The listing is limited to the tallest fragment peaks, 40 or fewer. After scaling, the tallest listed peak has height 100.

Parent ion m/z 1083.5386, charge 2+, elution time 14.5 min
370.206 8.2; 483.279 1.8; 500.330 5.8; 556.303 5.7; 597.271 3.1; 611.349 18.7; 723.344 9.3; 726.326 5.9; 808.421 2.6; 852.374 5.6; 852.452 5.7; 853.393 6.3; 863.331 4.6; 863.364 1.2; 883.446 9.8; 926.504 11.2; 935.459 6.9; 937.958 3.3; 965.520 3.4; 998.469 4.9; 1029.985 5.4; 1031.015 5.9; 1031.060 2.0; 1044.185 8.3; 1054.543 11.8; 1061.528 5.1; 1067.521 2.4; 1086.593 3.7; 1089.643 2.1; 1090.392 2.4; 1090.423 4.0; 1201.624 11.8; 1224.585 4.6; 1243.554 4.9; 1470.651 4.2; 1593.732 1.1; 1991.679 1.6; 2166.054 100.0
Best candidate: [Carbamidomethyl]-LQALQSQVEFLEQSM[Oxidation]VDK
Estimated probability: 0.40
Measured neutral mass: 2165.063 Da
Peak identities:
| m/z | ion |
|---|---|
| 370.21 | b(3) |
| 611.35 | b(5) |
| 723.34 | y(6) |
| 726.33 | y(12)-NH3++ |
| 808.42 | b(7)-H2O |
| 852.37 | y(7) |
| 998.47 | y(17)++ |
| 1054.54 | b(9) |
| 1201.62 | b(10) |
| 2166.05 | prec |

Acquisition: Organism: Mus musculus. Proteins were cut into peptides with trypsin.